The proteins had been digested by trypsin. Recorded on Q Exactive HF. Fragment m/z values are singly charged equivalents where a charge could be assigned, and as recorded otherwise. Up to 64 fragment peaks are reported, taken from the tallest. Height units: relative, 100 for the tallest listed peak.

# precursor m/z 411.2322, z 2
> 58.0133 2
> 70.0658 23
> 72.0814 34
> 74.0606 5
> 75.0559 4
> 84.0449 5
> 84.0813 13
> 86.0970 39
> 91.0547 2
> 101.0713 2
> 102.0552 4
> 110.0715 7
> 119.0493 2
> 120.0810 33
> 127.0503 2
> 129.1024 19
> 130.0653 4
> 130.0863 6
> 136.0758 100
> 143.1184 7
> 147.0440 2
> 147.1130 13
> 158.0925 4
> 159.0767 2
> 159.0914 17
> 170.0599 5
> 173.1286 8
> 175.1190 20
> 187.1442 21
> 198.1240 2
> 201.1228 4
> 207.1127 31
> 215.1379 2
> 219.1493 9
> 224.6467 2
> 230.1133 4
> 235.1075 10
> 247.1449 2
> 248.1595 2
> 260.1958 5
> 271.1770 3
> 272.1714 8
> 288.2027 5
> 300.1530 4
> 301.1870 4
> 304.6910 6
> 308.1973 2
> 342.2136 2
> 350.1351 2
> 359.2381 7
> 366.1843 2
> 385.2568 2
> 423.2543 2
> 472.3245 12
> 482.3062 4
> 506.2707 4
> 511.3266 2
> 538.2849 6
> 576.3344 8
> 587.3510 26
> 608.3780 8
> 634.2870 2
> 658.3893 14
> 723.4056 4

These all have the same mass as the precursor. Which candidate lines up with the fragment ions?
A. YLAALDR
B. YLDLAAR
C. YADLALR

C, YADLALR.

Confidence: fairly confident
Interpreted peaks: L/I immonium at 86.10, Y immonium at 136.08, y1-17 at 158.09, y1 at 175.12, a2 at 207.11, b2 at 235.11, y2-17 at 271.18, y2 at 288.20, int. ADL at 300.15, y3-17 at 342.21, b3 at 350.14, y3 at 359.24, y4 at 472.32, y5 at 587.35, y6 at 658.39